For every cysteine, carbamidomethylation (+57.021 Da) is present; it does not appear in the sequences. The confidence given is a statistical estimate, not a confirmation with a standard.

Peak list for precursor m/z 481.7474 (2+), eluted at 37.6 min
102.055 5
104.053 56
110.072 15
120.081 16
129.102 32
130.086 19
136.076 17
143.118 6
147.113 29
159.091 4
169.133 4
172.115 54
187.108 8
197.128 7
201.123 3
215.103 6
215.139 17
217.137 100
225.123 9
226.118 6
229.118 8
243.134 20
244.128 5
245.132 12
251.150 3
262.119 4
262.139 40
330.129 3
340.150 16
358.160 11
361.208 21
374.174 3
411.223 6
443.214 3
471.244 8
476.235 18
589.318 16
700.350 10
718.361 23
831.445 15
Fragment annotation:
  147.113 y1 +K
  262.139 y2 +D
  361.208 y3 +V
  476.235 y4 +D
  589.318 y5 +L
  718.361 y6 +E
  831.445 y7 +L
  245.132 b2 +ML
  374.174 b3 +E
  129.102 y1-H2O
  130.086 y1-NH3
  244.128 y2-H2O
  700.350 y6-H2O
  217.137 a2
  187.108 internal-DV-CO
  201.123 internal-LD-CO
  215.103 internal-DV
  215.139 internal-LE-CO
  225.123 internal-LE-H2O
  229.118 internal-LD
  243.134 internal-LE
  330.129 internal-DVD
  340.150 internal-ELD-H2O
  358.160 internal-ELD
  443.214 internal-LDVD
  471.244 internal-LELD
  102.055 imm E
  104.053 imm M
Leading candidate: MLELDVDK, 0.99
Chemical formula: C41H71N9O15S; Calculated mass: 961.4790 Da; Mass error: +1.3 ppm; Cleavages seen: 7 of 7; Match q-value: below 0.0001; Source protein: Mitogen-activated protein kinase 13 (Mapk13, Q9Z1B7); Location: 288-295

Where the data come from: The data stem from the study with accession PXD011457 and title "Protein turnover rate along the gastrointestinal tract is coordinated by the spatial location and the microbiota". The origin of the sample is Mus musculus. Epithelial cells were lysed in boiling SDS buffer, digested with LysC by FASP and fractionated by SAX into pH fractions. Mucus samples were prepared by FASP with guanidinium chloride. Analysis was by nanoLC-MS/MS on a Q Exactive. Sample details: fraction: SAX fraction pH 3. The experiment used HCD for fragmentation.